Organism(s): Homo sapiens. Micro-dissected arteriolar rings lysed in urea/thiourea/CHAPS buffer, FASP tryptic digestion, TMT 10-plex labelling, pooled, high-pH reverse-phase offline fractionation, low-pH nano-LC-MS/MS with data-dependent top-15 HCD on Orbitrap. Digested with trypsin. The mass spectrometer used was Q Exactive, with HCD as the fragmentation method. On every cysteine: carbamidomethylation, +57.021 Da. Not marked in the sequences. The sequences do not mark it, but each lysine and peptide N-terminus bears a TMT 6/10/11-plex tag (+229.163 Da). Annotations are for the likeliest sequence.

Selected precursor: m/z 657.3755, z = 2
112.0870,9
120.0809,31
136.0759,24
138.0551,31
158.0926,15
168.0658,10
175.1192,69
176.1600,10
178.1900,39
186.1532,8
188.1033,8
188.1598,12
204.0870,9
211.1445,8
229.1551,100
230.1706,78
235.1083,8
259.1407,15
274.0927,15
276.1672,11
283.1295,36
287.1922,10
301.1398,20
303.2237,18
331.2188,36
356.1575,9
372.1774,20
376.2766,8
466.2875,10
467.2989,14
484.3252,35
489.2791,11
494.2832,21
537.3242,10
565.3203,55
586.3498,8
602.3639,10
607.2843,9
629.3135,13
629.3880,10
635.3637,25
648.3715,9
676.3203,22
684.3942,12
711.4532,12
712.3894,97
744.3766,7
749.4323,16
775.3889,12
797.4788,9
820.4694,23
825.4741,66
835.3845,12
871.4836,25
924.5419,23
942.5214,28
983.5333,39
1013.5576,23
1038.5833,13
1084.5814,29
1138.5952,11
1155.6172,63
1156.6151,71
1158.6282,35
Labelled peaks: 112.09 [imm. R-NH3], 120.08 [imm. F], 136.08 [imm. Y], 158.09 [y1-NH3], 175.12 [y1], 230.17 [tag ion], 235.11 [int(YA)], 259.14 [y2-NH3], 276.17 [y2], 303.22 [a1], 331.22 [b1], 466.29 [a2], 489.28 [y4], 494.28 [b2], 537.32 [a3], 565.32 [b3], 602.36 [y5], 648.37 [p-H2O++], 684.39 [a4], 712.39 [b4], 749.43 [y6], 797.48 [a5], 820.47 [y7], 825.47 [b5], 924.54 [b6], 983.53 [y8], 1038.58 [b7]
Candidates:
- TYAFLVNTR - almost certain
Chemical formula: C58[13C]4H97N14[15N]O16 | Theoretical neutral mass: 1312.7342 Da | Precursor error: +1.7 ppm | Intensity explained: 47% | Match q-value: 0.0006 | Protein: Mesenteric estrogen-dependent adipogenesis protein (MEDAG, Q5VYS4) | Protein's organism: Homo sapiens | Residues the ladder does not order: none